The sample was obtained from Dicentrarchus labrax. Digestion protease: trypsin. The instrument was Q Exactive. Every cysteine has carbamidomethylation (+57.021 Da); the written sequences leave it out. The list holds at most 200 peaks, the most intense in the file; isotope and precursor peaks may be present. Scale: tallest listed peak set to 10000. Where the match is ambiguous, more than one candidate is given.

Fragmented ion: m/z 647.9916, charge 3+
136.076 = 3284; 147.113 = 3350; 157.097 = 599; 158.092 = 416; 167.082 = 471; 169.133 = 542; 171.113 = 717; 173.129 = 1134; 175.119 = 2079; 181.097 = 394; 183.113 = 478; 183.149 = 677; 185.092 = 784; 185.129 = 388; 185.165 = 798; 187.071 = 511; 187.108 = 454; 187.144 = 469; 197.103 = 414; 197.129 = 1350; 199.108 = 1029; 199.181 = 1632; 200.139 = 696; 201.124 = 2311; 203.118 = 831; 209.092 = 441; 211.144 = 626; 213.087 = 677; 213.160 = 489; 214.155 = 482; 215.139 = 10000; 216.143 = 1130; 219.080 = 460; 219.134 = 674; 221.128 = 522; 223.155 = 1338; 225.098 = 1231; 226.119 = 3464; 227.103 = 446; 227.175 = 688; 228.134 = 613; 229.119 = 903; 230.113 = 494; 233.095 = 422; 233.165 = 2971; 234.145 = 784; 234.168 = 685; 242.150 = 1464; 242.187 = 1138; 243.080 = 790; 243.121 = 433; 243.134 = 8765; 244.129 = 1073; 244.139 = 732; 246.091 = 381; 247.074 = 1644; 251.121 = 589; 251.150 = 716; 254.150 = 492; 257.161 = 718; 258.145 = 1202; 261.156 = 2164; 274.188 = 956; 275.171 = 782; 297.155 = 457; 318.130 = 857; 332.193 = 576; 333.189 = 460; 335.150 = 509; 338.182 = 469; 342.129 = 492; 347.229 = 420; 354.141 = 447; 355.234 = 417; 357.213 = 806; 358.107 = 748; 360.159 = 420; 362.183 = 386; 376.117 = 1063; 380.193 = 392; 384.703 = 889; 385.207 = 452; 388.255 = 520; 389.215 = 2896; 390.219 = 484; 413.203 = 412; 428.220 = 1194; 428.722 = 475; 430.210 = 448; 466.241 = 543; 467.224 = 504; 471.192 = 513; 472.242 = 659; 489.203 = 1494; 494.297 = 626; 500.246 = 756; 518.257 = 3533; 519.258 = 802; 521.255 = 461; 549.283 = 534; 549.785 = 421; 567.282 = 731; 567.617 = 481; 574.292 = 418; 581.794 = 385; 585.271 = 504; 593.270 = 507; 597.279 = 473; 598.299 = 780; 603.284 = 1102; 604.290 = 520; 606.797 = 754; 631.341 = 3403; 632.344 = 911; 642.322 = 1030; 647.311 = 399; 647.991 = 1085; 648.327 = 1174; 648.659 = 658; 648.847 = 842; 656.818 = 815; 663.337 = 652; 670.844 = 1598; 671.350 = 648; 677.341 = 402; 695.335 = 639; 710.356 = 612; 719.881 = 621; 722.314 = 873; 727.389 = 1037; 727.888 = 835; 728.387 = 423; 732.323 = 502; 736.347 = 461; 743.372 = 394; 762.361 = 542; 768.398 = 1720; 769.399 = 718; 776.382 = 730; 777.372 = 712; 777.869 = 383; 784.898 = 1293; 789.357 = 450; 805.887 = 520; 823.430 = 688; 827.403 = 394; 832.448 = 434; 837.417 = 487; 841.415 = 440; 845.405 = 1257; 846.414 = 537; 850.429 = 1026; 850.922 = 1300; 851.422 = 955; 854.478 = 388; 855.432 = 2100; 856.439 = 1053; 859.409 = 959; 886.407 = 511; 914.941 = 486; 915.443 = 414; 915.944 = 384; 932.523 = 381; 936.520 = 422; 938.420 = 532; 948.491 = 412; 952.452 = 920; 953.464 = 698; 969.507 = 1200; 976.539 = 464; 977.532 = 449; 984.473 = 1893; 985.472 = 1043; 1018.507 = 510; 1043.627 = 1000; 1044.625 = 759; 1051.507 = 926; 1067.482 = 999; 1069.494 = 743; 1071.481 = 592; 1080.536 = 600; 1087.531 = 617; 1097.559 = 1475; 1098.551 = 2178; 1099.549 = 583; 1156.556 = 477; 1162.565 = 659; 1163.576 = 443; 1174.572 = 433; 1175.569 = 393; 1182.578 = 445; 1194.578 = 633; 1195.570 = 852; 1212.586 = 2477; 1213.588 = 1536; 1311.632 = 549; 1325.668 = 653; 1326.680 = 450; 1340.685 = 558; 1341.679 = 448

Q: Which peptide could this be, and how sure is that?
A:
1. LEMDLKDIESHIEGANK [99%]

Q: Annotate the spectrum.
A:
ion	m/z
y1+	147.11
EG internal	187.07
SH-CO internal	197.10
DL-CO internal	201.12
a2+	215.14
a2+ iso1	216.14
MD-CO internal	219.08
HI-CO internal	223.16
SH internal	225.10
DL internal	229.12
LK internal	242.19
b2+	243.13
y2-NH3+	244.13
b2+ iso1	244.14
MD internal	247.07
y5-NH3++	251.12
HI internal	251.15
y2+	261.16
y3+	332.19
SHI internal	338.18
ESH internal	354.14
DLK internal	357.21
EMD-H2O internal	358.11
MDL internal	360.16
HIE-H2O internal	362.18
EMD internal	376.12
HIE internal	380.19
y7++	384.70
y7++ iso1	385.21
y4+	389.22
y4+ iso1	390.22
y8++	428.22
y8++ iso1	428.72
IESH internal	467.22
b4-H2O+	471.19
DLKD internal	472.24
b4+	489.20
y5-H2O+	500.25
y5+	518.26
y5+ iso1	519.26
y10++	549.28
y10++ iso1	549.79
y15+++	567.28
y15+++ iso1	567.62
y11++	606.80
y6+	631.34
y6+ iso1	632.34
precursor-NH3+++	642.32
precursor+++	647.99
precursor+++ iso1	648.33
precursor+++ iso2	648.66
y12++	670.84
y12++ iso1	671.35
y13++	727.39
y13++ iso1	727.89
y13++ iso2	728.39
y7+	768.40
y7+ iso1	769.40
y14-NH3++	776.38
y14++	784.90
b14++	805.89
b7-H2O+	827.40
y8-H2O+	837.42
b15++	841.42
b7+	845.41
b7+ iso1	846.41
y8+	855.43
y8+ iso1	856.44
y16++	914.94
y16++ iso1	915.44
y16++ iso2	915.94
y9+	984.47
y9+ iso1	985.47
y10-NH3+	1080.54
b9+	1087.53
y10+	1097.56
b10-H2O+	1156.56
b10+	1174.57
b10+ iso1	1175.57
y11-H2O+	1194.58
y11-NH3+	1195.57
y11+	1212.59
y11+ iso1	1213.59
b11+	1311.63
y12+	1340.69
y12+ iso1	1341.68